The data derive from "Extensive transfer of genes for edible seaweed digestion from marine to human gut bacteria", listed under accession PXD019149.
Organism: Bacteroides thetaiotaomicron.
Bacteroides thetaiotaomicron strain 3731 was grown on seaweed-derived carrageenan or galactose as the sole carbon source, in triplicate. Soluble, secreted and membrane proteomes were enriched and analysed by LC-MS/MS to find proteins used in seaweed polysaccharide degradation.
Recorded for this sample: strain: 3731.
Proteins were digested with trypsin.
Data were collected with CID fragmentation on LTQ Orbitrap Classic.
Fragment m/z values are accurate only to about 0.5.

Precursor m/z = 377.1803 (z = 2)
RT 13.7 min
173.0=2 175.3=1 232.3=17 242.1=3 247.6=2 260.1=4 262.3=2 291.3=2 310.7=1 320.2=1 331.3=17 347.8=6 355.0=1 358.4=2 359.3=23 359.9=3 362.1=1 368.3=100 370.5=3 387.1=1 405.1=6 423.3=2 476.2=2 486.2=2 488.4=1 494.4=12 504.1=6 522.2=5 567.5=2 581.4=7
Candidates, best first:
1. DGSYVGR, 99%
Calculated monoisotopic mass: 752.3453 Da | Precursor mass error: +1.0 ppm | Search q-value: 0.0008 | From protein: Elongation factor P (efp, Q8A1F7) | Observed mass: 752.346 Da | Residues the ladder does not order: D1-G2, G6-R7
Fragment matches: y2 (232.3), y3 (331.3), y4 (494.4), y5 (581.4), b3 (260.1), b4 (423.3), b5 (522.2), b3-H2O (242.1), precursor-H2O^2 (368.3)